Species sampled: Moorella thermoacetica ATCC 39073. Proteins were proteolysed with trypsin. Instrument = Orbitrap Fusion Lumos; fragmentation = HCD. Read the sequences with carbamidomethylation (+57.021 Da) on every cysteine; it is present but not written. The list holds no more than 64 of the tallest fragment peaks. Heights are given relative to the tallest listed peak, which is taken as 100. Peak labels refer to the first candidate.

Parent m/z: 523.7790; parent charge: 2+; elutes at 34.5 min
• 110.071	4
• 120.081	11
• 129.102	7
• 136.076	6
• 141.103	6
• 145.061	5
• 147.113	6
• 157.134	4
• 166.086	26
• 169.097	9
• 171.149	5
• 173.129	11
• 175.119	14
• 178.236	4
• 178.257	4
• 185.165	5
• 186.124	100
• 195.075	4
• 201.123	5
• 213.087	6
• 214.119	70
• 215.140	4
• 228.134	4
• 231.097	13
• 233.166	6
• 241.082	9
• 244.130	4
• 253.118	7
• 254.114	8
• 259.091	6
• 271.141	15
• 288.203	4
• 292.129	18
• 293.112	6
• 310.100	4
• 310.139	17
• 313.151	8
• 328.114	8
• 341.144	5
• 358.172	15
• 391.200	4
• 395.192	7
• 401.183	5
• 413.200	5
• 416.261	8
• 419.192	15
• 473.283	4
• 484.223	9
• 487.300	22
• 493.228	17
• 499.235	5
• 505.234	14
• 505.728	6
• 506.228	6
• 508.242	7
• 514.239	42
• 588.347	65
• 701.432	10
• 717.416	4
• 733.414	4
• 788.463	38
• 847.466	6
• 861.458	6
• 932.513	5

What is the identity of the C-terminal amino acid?
R, arginine.

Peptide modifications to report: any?
No, nothing to report.

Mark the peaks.
175.12 y1 | 288.20 y2 | 416.26 y3 | 487.30 y4 | 588.35 y5 | 701.43 y6 | 788.46 y7 | 259.09 b2 | 241.08 b2-18 | 328.11 b3-18 | 231.10 a2

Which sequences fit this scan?
EESITAQLR
Probability: 0.95

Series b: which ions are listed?
b2.

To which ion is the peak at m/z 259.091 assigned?
The ion b2 accounts for m/z 259.091: the first 2 residues (EE), charge 1+.

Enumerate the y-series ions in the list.
y1, y2, y3, y4, y5, y6 and y7.

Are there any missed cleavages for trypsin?
No missed cleavages.